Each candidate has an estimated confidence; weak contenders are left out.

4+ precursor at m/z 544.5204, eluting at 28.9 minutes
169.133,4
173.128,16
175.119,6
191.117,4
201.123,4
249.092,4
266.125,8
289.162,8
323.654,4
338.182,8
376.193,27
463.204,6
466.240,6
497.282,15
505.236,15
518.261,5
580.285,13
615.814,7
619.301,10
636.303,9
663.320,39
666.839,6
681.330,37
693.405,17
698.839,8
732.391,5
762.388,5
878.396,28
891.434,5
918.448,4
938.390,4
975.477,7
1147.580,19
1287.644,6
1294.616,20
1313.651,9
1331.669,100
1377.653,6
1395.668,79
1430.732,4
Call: TVHQNTVTM[Oxidation]LRPFEESGGR
Chance of being right: 0.99
Modified residues: oxidation on M9
Formula: C91H147N29O31S
Calculated mass: 2174.0539 Da
Bonds covered: 13 of 18
Source protein: Actin-related protein 2/3 complex subunit (SMACR_04839, A0A8S8ZTJ1)
Taxon: Sordaria macrospora
Observed mass: 2174.052 Da
Identified fragments:
175.119: y1 +R
289.162: y3 +GG
376.193: y4 +S
505.236: y5 +E
878.396: y8 +PFE
1147.580: y10 +LR
1294.616: y11 +M[Oxidation]
1395.668: y12 +T
201.123: b2 +TV
338.182: b3 +H
466.240: b4 +Q
580.285: b5 +N
681.330: b6 +T
1331.669: y12-64
1377.653: y12-18
1430.732: y13-64
663.320: b6-18
762.388: b7-18
891.434: b15-18^2
173.128: a2
249.092: internal TM[Oxidation]
266.125: internal HQ

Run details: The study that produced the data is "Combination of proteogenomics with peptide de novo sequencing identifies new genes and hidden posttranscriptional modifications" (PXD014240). The sample derives from Sordaria macrospora. Recorded for this sample: strain: R19027 (wild type); genotype: wild type; genome: PRJNA391581; material: mycelium; time: 7 days; medium: BMM liquid medium; method: trypsin digestion, pH 8. Digestion of the proteins employed trypsin.